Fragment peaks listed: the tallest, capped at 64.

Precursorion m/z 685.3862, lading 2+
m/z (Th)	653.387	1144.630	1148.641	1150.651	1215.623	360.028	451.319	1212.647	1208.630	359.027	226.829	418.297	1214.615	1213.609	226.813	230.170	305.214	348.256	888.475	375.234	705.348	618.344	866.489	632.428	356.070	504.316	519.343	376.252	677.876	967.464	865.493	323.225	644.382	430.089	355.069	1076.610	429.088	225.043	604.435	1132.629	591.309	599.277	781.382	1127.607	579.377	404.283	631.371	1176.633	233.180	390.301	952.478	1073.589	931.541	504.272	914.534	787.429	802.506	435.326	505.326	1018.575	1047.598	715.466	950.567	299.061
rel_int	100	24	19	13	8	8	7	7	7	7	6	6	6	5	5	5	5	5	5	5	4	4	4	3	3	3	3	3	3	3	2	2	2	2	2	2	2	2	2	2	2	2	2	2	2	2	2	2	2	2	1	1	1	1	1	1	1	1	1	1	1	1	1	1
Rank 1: [+304.2071]-LTLM[+15.9949]SESLR
Match confidence: fairly high
Precursor error: -2.1 ppm | Bond coverage: 6 of 8 | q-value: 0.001 | Protein: succinate dehydrogenase (sdhA, Q6MRQ0) | Protein positions: 282-290 | Taxon: Bdellovibrio bacteriovorus | Observed mass: 1368.758 Da | Residues the ladder does not order: S7-R9
Fragment matches:
- 305.21: cleaved tag
- 375.23: y3
- 390.30: a1
- 418.30: b1
- 504.27: y4
- 519.34: b2
- 591.31: y5
- 604.44: a3
- 632.43: b3
- 653.39: precursor-CH4SO 2+
- 715.47: b4-CH4SO
- 787.43: y7-CH4SO
- 866.49: b5
- 888.48: y8-CH4SO
- 931.54: b6-CH4SO
- 952.48: y8
- 1018.58: b7-CH4SO

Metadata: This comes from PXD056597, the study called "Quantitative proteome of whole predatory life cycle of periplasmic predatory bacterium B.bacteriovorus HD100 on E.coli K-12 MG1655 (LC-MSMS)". Organism: Bdellovibrio bacteriovorus HD100. The sample: strain: HD100 and K-12 MG1655; material: cell pellet; genotype: wild type; medium: Ca/HEPES buffer. Peptides were generated by digestion with trypsin. Acquisition was done on Orbitrap Fusion Lumos.